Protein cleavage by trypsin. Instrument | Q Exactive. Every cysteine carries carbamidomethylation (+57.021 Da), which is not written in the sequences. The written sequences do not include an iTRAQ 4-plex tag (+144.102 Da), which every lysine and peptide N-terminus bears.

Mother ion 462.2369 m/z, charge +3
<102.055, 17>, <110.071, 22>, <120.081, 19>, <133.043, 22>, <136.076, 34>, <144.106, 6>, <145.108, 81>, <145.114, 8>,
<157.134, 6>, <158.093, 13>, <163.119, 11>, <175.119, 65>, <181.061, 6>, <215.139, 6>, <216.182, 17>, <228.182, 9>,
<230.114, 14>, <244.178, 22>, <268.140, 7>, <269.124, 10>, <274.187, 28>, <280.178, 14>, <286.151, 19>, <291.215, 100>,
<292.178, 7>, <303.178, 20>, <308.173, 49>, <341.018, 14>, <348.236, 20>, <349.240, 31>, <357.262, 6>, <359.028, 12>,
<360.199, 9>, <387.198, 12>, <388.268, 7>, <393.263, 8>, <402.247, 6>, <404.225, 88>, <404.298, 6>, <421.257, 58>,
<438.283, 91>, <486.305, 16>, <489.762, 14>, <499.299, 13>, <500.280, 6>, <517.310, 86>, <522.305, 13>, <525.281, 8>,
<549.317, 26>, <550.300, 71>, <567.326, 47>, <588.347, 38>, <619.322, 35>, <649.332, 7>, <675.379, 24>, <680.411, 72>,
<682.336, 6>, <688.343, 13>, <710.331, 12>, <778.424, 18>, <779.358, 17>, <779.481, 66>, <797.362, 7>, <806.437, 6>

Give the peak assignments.
y1 +R (175.119); y2 +Q (303.178); y3 +T (404.225); y4 +L (517.310); y5 +A (588.347); y6 +S (675.379); b1 +Y (308.173); b2 +L (421.257); b3 +E (550.300); b4 +C (710.331); b5 +S (797.362); y1-17 (158.093); y2-17 (286.151); y3-17 (387.198); y4-18 (499.299); y4-17 (500.280); b5-18 (779.358); a1 (280.178); a2 (393.263); a3 (522.305); a4 (682.336); internal-LT (215.139); internal-TQ (230.114); imm. E (102.055); imm. C(cam) (133.043); imm. Y (136.076); tag ion (145.108)

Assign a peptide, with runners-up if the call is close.
YLECSALTQR - 0.99

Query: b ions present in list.
b1, b2, b3, b4 and b5.

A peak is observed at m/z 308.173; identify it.
The ion observed at m/z 308.173 is b1. It represents the first residue (Y), charge 1+.

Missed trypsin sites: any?
It has none.